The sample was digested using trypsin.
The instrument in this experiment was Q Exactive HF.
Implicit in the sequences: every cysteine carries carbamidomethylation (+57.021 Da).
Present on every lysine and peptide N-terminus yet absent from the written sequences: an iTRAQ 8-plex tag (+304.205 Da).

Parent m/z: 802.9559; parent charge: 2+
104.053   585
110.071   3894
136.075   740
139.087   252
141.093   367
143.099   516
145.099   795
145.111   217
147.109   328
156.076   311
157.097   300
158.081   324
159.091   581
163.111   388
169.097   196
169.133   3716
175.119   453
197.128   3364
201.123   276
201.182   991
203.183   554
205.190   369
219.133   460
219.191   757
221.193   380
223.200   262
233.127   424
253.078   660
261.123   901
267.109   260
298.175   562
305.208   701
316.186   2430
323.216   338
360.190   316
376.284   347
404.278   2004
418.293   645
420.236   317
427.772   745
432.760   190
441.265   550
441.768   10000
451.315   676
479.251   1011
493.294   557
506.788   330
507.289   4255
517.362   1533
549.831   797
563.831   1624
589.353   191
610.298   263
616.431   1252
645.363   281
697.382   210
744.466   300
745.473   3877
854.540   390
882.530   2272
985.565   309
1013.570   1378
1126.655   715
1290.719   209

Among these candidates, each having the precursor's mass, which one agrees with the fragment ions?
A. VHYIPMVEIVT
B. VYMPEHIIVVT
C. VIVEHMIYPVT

C, peptide VIVEHMIYPVT. Matched b and y ions: 2 for A, 2 for B and 14 for C.

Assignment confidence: high
Ions assigned:
mz,ion
104.053,imm(M)
110.071,imm(H)
136.075,imm(Y)
169.133,internal PV-CO
197.128,internal PV
201.123,y2-H2O+
219.133,y2+
233.127,internal YP-CO
261.123,internal YP
267.109,internal EH
298.175,y3-H2O+
305.208,whole tag
316.186,y3+
360.190,internal YPV
376.284,a1+
404.278,b1+
432.760,b5-H2O++
441.768,b5++
479.251,y4+
507.289,b6++
517.362,b2+
563.831,b7++
616.431,b3+
645.363,b8++
745.473,b4+
854.540,a5+
882.530,b5+
1013.570,b6+
1126.655,b7+